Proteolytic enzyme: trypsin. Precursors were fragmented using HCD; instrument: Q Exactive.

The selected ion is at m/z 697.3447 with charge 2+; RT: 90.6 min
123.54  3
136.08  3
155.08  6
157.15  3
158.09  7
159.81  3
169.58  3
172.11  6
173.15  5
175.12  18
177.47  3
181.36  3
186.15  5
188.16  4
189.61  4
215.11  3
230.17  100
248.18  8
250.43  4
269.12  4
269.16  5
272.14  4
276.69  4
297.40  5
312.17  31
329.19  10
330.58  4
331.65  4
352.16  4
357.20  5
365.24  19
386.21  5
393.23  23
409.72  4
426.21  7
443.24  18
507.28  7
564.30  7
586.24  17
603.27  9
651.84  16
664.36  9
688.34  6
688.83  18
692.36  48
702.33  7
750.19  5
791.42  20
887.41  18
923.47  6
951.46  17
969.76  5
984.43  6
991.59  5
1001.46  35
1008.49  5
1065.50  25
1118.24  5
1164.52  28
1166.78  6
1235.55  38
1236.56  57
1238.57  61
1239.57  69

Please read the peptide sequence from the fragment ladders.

Precursor neutral mass is 1392.675 Da (m/z 697.3447, charge state 2+).

The y-ion series, read from the C-terminus, with a start of 19.018 (water plus a proton):
y1 175.12: +156.10 = R
y3 329.19: +154.07 = a mass that would fit G + P
y4 386.21: +57.02 = G
y5 443.24: +57.03 = G
y6 603.27: +160.03 = C(+57.02)
y7 702.33: +99.06 = V
y9 887.41: +185.08 = a mass that would fit A + N, or G + Q
y10 1001.46: +114.05 = N
Delta mass, final y ion to intact peptide (MH+): 392.22 = Y with the terminal +229.16

b ladder from the N-terminus, baseline proton = 1.007:
b1 393.23: +392.22 = Y with the terminal +229.16
b2 507.28: +114.05 = N
b3 564.30: +57.02 = G
b4 692.36: +128.06 = Q
b5 791.42: +99.06 = V
b6 951.46: +160.04 = C(+57.02)
b7 1008.49: +57.03 = G
b8 1065.50: +57.01 = G
Taking water and the last b ion from MH+ leaves 310.17 = an unread stretch

These singly charged ions give only part of the sequence: (tmt)-YNGQVC(cam)GG(154.07 Da)R.

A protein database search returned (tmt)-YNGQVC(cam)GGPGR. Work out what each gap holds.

Gap 154.07 -> PG (154.074)
Calculated mass 1392.677 Da; observed 1392.675 Da.

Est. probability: 99%
Identified fragments: 175.12 (y1+), 329.19 (y3+), 386.21 (y4+), 443.24 (y5+), 603.27 (y6+), 702.33 (y7+), 887.41 (y9+), 1001.46 (y10+), 393.23 (b1+), 507.28 (b2+), 564.30 (b3+), 692.36 (b4+), 791.42 (b5+), 951.46 (b6+), 1008.49 (b7+), 1065.50 (b8+), 158.09 (y1-NH3+), 215.11 (y2-NH3+), 312.17 (y3-NH3+), 426.21 (y5-NH3+), 586.24 (y6-NH3+), 984.43 (y10-NH3+), 365.24 (a1+), 664.36 (a4+), 923.47 (a6+), 688.34 (parent-H2O++), 688.83 (parent-NH3++), 155.08 (internal GP), 269.12 (internal GGPG), 136.08 (Imm-Y), 230.17 (tag ion)